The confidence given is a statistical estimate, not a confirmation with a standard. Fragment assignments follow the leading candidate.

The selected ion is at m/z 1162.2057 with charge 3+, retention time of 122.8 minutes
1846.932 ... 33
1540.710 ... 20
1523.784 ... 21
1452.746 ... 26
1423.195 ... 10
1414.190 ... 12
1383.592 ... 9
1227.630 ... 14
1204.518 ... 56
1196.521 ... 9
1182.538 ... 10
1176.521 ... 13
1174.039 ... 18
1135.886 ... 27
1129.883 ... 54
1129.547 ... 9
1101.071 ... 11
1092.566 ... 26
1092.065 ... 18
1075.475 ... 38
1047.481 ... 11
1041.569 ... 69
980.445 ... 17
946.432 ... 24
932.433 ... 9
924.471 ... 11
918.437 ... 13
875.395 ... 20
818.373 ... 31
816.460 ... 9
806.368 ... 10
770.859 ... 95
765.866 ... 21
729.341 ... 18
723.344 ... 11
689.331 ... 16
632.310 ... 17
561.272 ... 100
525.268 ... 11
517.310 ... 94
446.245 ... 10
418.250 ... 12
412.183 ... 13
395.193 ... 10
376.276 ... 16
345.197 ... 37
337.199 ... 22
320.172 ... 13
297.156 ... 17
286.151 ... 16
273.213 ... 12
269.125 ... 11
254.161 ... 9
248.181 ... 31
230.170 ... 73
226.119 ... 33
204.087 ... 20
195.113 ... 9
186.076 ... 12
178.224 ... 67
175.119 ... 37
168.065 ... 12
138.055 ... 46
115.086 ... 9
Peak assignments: y1 175.119 | y4 517.310 | y7 816.460 | y9 1041.569 | y11 1227.630 | y13 1452.746 | y14 1523.784 | y17 1846.932 | b1 345.197 | b2 446.245 | b3 561.272 | b4 632.310 | b5 689.331 | b6 818.373 | b7 875.395 | b8 946.432 | b9 1075.475 | b10 1204.518 | b12^2+ 729.341 | y2-17 286.151 | y20-98^2+ 1092.065 | b13-98 1540.710 | b13-98^2+ 770.859 | b16-98^2+ 932.433 | a2 418.250 | a8 918.437 | a9 1047.481 | a10 1176.521 | precursor-98^3+ 1129.547 | int(PP) 195.113 | int(PQ) 226.119 | int(PR) 254.161 | int(APQ) 297.156 | int(PPEA) 395.193 | int(PQGE) 412.183 | int(PQALD) 525.268 | cleaved tag 230.170 | y20-98^2+ iso1 1092.566
Possible peptides:
* [+229.1629]-DTDAGEGAEEPRT[+79.9663]PPEAPQGEPQALDTLQR (0.99)
Cleavages seen: 19 of 29 | Protein: Nuclear factor NF-kappa-B p100 subunit (Nfkb2, Q9WTK5) | Protein positions: 413-442 | Organism: Mus musculus | Precursor neutral mass: 3483.595 Da | Order taken from the database: P11-R12, P14-E16, P18-Q19, G20-E21, P22-Q23, A24-D26, T27-Q29

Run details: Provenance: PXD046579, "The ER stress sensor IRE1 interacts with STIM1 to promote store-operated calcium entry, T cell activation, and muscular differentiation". Organism(s): Mus musculus. Sample details: strain: mouse embryonic fibroblasts; material: cells; medium: 25 mM glucose medium; extract: Fe-NTA phosphopeptide enrichment; mixed genotypes: IRE1 knockout and IRE1 knockout with IRE1-HA re-expression. Digested with trypsin. Measured on Orbitrap Fusion Lumos (HCD).